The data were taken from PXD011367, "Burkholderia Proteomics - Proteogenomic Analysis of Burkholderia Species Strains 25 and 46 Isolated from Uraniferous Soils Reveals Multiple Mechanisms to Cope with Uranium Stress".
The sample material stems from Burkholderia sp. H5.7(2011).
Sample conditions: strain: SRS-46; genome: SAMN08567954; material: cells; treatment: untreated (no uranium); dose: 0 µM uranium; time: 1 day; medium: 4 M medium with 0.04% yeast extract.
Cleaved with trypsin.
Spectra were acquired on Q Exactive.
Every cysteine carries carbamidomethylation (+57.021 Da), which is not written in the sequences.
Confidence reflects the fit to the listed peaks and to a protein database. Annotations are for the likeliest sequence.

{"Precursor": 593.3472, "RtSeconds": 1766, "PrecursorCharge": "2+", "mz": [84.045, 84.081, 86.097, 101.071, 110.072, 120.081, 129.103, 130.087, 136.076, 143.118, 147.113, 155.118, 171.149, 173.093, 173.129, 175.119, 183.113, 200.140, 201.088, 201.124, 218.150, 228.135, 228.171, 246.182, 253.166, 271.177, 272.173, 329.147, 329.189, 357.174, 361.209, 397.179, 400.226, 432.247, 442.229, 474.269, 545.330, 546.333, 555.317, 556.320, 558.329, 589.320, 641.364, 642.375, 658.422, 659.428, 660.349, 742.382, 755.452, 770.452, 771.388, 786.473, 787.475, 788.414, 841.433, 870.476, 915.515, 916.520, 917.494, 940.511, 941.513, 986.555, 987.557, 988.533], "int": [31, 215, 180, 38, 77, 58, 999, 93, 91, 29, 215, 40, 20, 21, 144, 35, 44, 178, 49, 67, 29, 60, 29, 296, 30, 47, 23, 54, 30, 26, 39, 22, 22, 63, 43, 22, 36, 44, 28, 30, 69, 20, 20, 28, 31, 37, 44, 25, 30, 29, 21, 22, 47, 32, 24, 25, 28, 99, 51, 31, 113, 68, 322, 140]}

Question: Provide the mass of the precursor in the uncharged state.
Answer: Neutral mass: 1184.680 Da; formula: (m/z − 1.00728) × 2.

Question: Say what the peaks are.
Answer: y1 at 147.113, y2 at 246.182, y3 at 361.209, y4 at 432.247, y5 at 545.330, y7 at 786.473, y8 at 915.515, y9 at 986.555, b2 at 200.140, b3 at 271.177, b6 at 641.364, b9 at 940.511, y1-H2O at 129.103, y1-NH3 at 130.087, y2-H2O at 228.171, b2-NH3 at 183.113, b3-H2O at 253.166, int AEQ at 329.147, int AEQL at 442.229, imm. E-H2O at 84.045, imm. K-NH3 at 84.081, imm. L/I at 86.097, imm. Q at 101.071

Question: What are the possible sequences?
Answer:
  AKAEQLLADVK - 99%